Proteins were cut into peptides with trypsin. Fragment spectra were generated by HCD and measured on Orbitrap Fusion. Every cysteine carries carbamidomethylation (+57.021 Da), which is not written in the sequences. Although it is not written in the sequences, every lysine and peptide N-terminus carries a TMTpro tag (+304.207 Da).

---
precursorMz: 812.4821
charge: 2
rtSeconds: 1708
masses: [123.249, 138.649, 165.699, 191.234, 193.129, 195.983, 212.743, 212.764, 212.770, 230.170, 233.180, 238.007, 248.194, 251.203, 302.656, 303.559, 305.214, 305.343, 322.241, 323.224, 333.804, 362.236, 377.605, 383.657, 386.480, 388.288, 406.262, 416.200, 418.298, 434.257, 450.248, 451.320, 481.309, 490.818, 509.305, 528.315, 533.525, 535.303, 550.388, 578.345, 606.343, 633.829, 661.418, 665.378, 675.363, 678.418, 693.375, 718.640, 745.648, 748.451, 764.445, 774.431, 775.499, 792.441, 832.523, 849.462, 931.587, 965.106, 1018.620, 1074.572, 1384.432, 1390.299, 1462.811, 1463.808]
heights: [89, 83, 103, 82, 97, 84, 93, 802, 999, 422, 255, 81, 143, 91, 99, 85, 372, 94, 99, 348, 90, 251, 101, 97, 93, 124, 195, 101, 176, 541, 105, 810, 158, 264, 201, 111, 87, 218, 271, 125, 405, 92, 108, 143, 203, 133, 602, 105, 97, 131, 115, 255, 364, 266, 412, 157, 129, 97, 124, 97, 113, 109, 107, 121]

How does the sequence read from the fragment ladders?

The neutral mass is 1622.950 Da for the 2+ precursor at m/z 812.4821.

We read the y series from the C-terminus, starting from water plus a proton (19.018):
y1 451.320: +432.302 = K(+304.21)
y2 550.388: +99.068 = V
y4 775.499: +225.111 = perhaps P + Q (order unknown)
y5 832.523: +57.024 = G
y6 931.587: +99.064 = V
y7 1018.620: +87.033 = S
From the end of the y ladder to the whole peptide (MH+): 605.34 = an unread stretch

Stepping through the b ions from the N-terminus, beginning from a proton (1.007):
b1 434.257: +433.250 = E with the terminal +304.21
b2 535.303: +101.046 = T
b3 606.343: +71.040 = A
b4 693.375: +87.032 = S
b5 792.441: +99.066 = V
b6 849.462: +57.021 = G
b8 1074.572: +225.110 = perhaps P + Q (order unknown)
Step from the last b ion to MH+ less water: 531.37 = perhaps K(+304.21) + V (order unknown)

Together the steps give ETASVG[225.110]VK, with each open stretch written as its mass.

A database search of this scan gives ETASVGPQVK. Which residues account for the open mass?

225.110: PQ, 225.111 by calculation
Its calculated mass is 1622.949 Da, and the precursor gives 1622.950.

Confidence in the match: 99%
Matched peaks: 305.214 = intact tag, 406.262 = a1, 434.257 = b1, 451.320 = y1, 535.303 = b2, 550.388 = y2, 578.345 = a3, 606.343 = b3, 661.418 = y3-NH3, 665.378 = a4, 675.363 = b4-H2O, 693.375 = b4, 764.445 = a5, 774.431 = b5-H2O, 775.499 = y4, 792.441 = b5, 832.523 = y5, 849.462 = b6, 931.587 = y6, 1018.620 = y7, 1074.572 = b8